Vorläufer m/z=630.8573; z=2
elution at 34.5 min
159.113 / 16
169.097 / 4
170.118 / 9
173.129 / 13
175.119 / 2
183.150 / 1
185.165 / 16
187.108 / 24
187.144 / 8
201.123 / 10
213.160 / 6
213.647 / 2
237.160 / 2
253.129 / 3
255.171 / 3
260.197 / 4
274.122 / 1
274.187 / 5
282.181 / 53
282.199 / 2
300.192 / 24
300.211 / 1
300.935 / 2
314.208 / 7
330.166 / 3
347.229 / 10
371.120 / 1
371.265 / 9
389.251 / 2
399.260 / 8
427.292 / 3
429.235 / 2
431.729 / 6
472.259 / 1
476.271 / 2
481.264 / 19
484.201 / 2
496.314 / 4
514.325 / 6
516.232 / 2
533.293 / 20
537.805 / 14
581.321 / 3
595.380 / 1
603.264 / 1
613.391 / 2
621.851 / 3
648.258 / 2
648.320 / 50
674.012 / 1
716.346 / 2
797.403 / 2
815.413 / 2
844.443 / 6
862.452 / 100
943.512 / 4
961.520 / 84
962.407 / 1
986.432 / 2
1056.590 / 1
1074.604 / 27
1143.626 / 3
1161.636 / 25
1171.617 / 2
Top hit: VSIVK[+86.0368]DGESIK
P(correct): 0.90
PTMs: hydroxyisobutyrylation on K5; Molecular formula: C55H97N13O20; Calculated mass: 1259.6973 Da; Precursor mass error: +2.2 ppm; Bonds covered: 9 of 10; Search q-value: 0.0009; Order not shown by the fragments: I10-K11
Marked peaks: 159.113 is a(2) | 169.097 is b(2)-H2O | 173.129 is int SI-CO | 185.165 is int IV-CO | 187.108 is b(2) | 201.123 is int SI | 213.160 is int IV | 260.197 is y(2) | 282.181 is b(3)-H2O | 300.192 is b(3) | 314.208 is int VK[+86.0368] | 330.166 is int K[+86.0368]D | 347.229 is y(3) | 371.265 is a(4) | 399.260 is b(4) | 427.292 is int IVK[+86.0368] | 429.235 is int VK[+86.0368]D | 431.729 is y(7)²⁺ | 472.259 is y(8)-H2O²⁺ | 476.271 is y(4) | 481.264 is y(8)²⁺ | 514.325 is int SIVK[+86.0368] | 516.232 is int K[+86.0368]DGE | 533.293 is y(5) | 537.805 is y(9)²⁺ | 581.321 is y(10)²⁺ | 595.380 is b(5)-H2O | 613.391 is b(5) | 621.851 is precursor-H2O²⁺ | 648.320 is y(6) | 844.443 is y(7)-H2O | 862.452 is y(7) | 943.512 is y(8)-H2O | 961.520 is y(8) | 1056.590 is y(9)-H2O | 1074.604 is y(9) | 1143.626 is y(10)-H2O | 1161.636 is y(10)

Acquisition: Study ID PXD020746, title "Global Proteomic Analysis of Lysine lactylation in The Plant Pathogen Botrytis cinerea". Proteome-wide survey of lysine lactylation in the necrotrophic plant pathogen Botrytis cinerea. Mycelial proteins from a pooled set of cultures were digested, lactylated peptides were enriched with a pan anti-lactyllysine antibody and identified by LC-MS/MS; there is no comparison between conditions. Experimental condition: organism: Botrytis cinerea; strain: B05.10; material: mycelium; genotype: wild type; medium: YEPD; extract: anti-lactyllysine enriched tryptic peptides. Proteolytic enzyme: trypsin. The spectra come from Q Exactive HF, and fragmentation was by HCD.